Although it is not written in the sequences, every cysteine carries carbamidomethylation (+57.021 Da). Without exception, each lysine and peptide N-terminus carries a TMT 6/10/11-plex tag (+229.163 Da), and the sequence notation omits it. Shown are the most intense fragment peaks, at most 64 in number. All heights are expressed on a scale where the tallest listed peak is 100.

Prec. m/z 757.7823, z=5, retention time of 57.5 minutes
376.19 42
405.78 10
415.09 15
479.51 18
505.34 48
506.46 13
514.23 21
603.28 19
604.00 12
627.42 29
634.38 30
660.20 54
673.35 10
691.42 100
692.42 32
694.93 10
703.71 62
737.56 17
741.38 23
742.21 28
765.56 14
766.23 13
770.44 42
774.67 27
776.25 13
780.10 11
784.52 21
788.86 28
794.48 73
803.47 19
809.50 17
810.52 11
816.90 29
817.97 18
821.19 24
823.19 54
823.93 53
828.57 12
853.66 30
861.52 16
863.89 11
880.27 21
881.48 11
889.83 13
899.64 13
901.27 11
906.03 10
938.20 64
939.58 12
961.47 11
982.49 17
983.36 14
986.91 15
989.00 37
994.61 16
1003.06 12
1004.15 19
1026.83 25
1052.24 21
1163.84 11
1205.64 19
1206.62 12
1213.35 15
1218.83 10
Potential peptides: {"GGVALNSFDDLSPDCLGHAGLVYEYTLGEEK": 0.90}
PTMs: only the fixed ones | Calculated mass: 3783.8708 Da | Error: +1.2 ppm | Cleavages seen: 13 of 30 | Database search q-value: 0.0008 | Protein match: T-complex protein 1 subunit zeta (CCT6A, P40227) | Protein's organism: Homo sapiens | Specificity: one end was not made by the enzyme
Labelled peaks:
376.19 42 y1
405.78 10 none
415.09 15 none
479.51 18 none
505.34 48 y2
506.46 13 y2 13C
514.23 21 b4
603.28 19 none
604.00 12 none
627.42 29 b5
634.38 30 y3
660.20 54 none
673.35 10 y4-H2O
691.42 100 y4
692.42 32 y4 13C
694.93 10 none
703.71 62 none
737.56 17 none
741.38 23 b6
742.21 28 none
765.56 14 none
766.23 13 none
770.44 42 none
774.67 27 none
776.25 13 none
780.10 11 none
784.52 21 none
788.86 28 none
794.48 73 y19+++
803.47 19 none
809.50 17 none
810.52 11 none
816.90 29 none
817.97 18 none
821.19 24 none
823.19 54 y20+++
823.93 53 none
828.57 12 b7
853.66 30 none
861.52 16 none
863.89 11 none
880.27 21 none
881.48 11 none
889.83 13 none
899.64 13 none
901.27 11 none
906.03 10 none
938.20 64 none
939.58 12 none
961.47 11 none
982.49 17 none
983.36 14 none
986.91 15 none
989.00 37 none
994.61 16 none
1003.06 12 none
1004.15 19 none
1026.83 25 none
1052.24 21 none
1163.84 11 b21++
1205.64 19 b10
1206.62 12 b10 13C
1213.35 15 b22++
1218.83 10 none

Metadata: Sample source (organism): Homo sapiens. Experimental condition: material: cell line lysate. Cleavage enzyme: trypsin. Spectra were acquired by CID fragmentation; the instrument was Orbitrap Fusion. Fragments were measured at unit resolution, so match them within 0.5 m/z.